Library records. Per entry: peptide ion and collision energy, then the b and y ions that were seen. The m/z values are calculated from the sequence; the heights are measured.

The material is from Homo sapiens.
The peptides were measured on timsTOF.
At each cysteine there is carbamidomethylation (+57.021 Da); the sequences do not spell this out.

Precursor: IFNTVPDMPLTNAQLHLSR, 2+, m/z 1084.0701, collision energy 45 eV
(375.203,391) b3
(476.250,469) b4
(512.294,615) y4
(575.319,1000) b5
(1249.701,229) y11
(1592.821,172) y14

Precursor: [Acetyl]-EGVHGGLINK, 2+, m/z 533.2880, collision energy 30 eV
(229.082,174) b2
(261.156,300) y2
(328.150,372) b3
(465.209,763) b4
(487.324,464) y4
(522.231,696) b5
(544.345,565) y5
(579.252,242) b6
(601.367,1000) y6
(692.336,928) b7
(738.426,889) y7
(805.420,329) b8
(837.494,522) y8
(894.516,188) y9
(919.463,280) b9

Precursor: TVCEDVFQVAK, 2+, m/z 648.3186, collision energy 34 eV
(218.150,627) y2
(317.218,484) y3
(361.154,493) b3
(445.277,290) y4
(592.345,747) y5
(605.224,212) b5
(691.414,756) y6
(704.292,396) b6
(806.441,1000) y7
(935.483,240) y8
(979.419,203) b8
(1078.487,152) b9
(1095.514,558) y9

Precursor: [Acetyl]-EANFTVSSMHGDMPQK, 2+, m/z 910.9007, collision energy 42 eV
(357.140,1000) b3
(372.224,640) y3
(503.265,307) y4
(504.209,728) b4
(605.257,237) b5
(618.292,509) y5
(675.313,825) y6
(704.325,640) b6
(812.372,482) y7
(943.412,623) y8
(1030.444,360) y9
(1117.476,368) y10
(1216.545,307) y11
(1317.593,544) y12
(1464.661,447) y13

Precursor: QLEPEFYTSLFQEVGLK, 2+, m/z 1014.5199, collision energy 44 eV
(317.218,731) y3
(371.193,1000) b3
(416.287,403) y4
(468.245,299) b4
(545.329,358) y5
(597.288,448) b5
(673.388,515) y6
(744.356,589) b6
(820.456,418) y7
(907.420,687) b7
(1008.467,313) b8
(1020.572,455) y9
(1121.620,246) y10
(1284.683,291) y11
(1431.752,269) y12
(1657.847,343) y14

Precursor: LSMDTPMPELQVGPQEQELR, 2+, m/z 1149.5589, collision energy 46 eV
(545.304,744) y4
(548.238,872) b5
(645.291,512) b6
(956.480,1000) y8
(1002.427,360) b9
(1055.548,837) y9
(1183.607,616) y10
(1243.570,523) b11
(1296.691,604) y11
(1342.638,407) b12
(1399.660,721) b13
(1522.786,593) y13

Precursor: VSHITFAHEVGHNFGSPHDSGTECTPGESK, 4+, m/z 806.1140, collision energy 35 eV
(324.167,635) b3
(437.251,333) b4
(511.756,723) b9 2+
(517.262,591) y5
(658.331,1000) b12 2+
(778.340,308) y7
(823.342,189) y16 2+
(860.913,736) b16 2+
(1008.430,497) y9
(1065.452,415) y10
(1152.484,277) y11
(1267.511,271) y12

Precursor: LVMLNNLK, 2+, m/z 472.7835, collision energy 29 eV
(260.197,133) y2
(374.240,115) y3
(457.284,111) b4
(488.283,275) y4
(571.327,174) b5
(601.367,655) y5
(685.370,103) b6
(732.407,1000) y6
(831.476,505) y7

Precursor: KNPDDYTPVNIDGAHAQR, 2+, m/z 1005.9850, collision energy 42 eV
(570.252,575) b5
(639.332,287) y6
(834.363,724) b7
(1177.607,776) y11
(1257.611,776) b11
(1278.655,1000) y12

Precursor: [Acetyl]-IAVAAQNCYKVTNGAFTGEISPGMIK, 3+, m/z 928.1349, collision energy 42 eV
(516.773,705) y10 2+
(545.312,1000) y5
(590.308,786) y11 2+
(632.344,497) y6
(745.428,352) y7
(874.470,283) y8
(875.464,440) y17 2+
(931.492,277) y9
(1032.539,245) y10
(1179.608,698) y11
(1250.645,182) y12

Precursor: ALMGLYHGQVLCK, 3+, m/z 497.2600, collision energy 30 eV
(307.143,791) y2
(316.169,125) b3
(420.228,182) y3
(421.221,308) y7 2+
(422.213,180) b8 2+
(502.753,1000) y8 2+
(519.296,291) y4
(559.295,328) y9 2+
(587.805,452) y10 2+
(592.318,121) b11 2+
(647.354,140) y5
(653.326,707) y11 2+
(704.376,389) y6
(709.868,284) y12 2+
(841.435,320) y7
(843.418,218) b8
(1004.498,220) y8
(1117.582,245) y9
(1174.604,140) y10

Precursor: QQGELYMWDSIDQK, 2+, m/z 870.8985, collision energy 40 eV
(257.124,942) b2
(275.171,1000) y2
(314.146,746) b3
(390.198,894) y3
(443.188,942) b4
(503.282,287) y4
(556.273,492) b5
(590.314,951) y5
(705.341,394) y6
(850.376,451) b7
(891.421,549) y7
(1022.461,533) y8
(1185.525,976) y9
(1298.609,410) y10
(1427.651,271) y11
(1484.673,238) y12
(1612.731,738) y13

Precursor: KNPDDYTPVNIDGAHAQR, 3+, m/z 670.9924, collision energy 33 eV
(243.145,148) b2
(256.140,406) y4 2+
(320.170,426) y6 2+
(374.215,258) y3
(377.683,418) y7 2+
(491.247,461) y9 2+
(511.274,379) y4
(570.252,262) b5
(582.311,441) y5
(589.307,1000) y11 2+
(639.332,188) y6
(733.315,266) b6
(754.359,516) y7
(834.363,375) b7
(836.390,473) y15 2+
(867.443,164) y8
(884.916,605) y16 2+
(931.416,180) b8
(981.486,551) y9
(1030.484,219) b9
(1080.554,293) y10
(1144.527,90) b10
(1177.607,203) y11
(1278.655,219) y12
(1556.745,203) y14

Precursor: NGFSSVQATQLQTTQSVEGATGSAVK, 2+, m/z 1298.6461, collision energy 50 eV
(461.272,977) y5
(562.320,306) y6
(819.421,847) y9
(918.489,318) y10
(1005.521,1000) y11
(1234.627,565) y13
(1335.675,506) y14
(1576.818,612) y16